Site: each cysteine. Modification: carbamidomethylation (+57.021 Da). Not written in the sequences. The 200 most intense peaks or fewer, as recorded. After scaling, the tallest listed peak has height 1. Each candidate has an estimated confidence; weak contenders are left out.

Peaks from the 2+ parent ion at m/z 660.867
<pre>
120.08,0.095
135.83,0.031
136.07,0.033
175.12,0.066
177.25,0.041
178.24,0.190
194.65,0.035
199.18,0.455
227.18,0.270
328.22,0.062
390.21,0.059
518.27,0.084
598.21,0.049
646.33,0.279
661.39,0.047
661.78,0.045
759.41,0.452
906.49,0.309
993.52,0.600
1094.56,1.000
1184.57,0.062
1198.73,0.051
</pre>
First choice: LLTSFLQQSQR
How sure: 99%
Modified residues: none
Formula: C58H97N17O18
Share of listed intensity explained: 86%
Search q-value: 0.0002
From protein: Spatacsin (LOC113505959, A0A7E5WUY5)
Species: Trichoplusia ni
Observed mass: 1319.719 Da
Order not shown by the fragments: S9-Q10
What each peak is: 1094.56 (y9), 993.52 (y8), 199.18 (a2), 759.41 (y6), 906.49 (y7), 646.33 (y5), 227.18 (b2), 120.08 (immonium F), 518.27 (y4), 175.12 (y1), 328.22 (b3), 390.21 (y3)

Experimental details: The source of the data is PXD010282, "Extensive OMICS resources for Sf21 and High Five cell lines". Organisms in this study: Spodoptera frugiperda and Trichoplusia ni. Recorded for this sample: strain: High Five; material: cells; extract: tryptic peptides, high pH reversed-phase prefractionated; method: MaxQuant Andromeda peak list, HCD FTMS. For digestion, trypsin was used. The software merged each recognised isotope cluster into one peak at charge 1.